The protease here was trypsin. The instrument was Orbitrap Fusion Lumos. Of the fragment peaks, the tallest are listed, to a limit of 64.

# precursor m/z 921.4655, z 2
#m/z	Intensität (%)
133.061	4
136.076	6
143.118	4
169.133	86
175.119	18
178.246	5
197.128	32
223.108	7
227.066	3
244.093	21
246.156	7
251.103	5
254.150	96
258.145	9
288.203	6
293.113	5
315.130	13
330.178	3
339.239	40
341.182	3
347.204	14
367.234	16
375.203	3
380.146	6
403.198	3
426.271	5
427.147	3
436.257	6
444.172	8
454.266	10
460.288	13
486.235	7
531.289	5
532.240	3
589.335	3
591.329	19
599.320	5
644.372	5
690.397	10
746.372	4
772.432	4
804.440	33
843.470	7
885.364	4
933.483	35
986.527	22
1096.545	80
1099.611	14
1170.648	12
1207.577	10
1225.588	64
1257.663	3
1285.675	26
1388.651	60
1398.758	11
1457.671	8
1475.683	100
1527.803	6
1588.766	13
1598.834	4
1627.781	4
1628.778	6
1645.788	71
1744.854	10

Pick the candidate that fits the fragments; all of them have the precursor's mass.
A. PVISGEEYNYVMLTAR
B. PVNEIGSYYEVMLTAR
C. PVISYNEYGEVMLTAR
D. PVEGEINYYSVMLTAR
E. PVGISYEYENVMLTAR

It is E, PVGISYEYENVMLTAR. Match counts for b and y ions: 11 for A, 9 for B, 9 for C, 9 for D and 20 for E.

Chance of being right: 90%
Peaks accounted for: 136.076 Y immonium | 169.133 a2 | 175.119 y1 | 197.128 b2 | 223.108 int. SY-CO | 244.093 int. EN | 246.156 y2 | 251.103 int. SY | 254.150 b3 | 258.145 int. GIS | 293.113 int. YE | 330.178 y3-NH3 | 339.239 a4 | 347.204 y3 | 367.234 b4 | 380.146 int. SYE | 426.271 a5 | 436.257 b5-H2O | 454.266 b5 | 460.288 y4 | 591.329 y5 | 599.320 b6-H2O | 690.397 y6 | 746.372 b7 | 804.440 y7 | 933.483 y8 | 1096.545 y9 | 1207.577 y10-H2O | 1225.588 y10 | 1388.651 y11 | 1457.671 y12-H2O | 1475.683 y12 | 1588.766 y13 | 1627.781 y14-H2O | 1628.778 y14-H2O M+1 | 1645.788 y14 | 1744.854 y15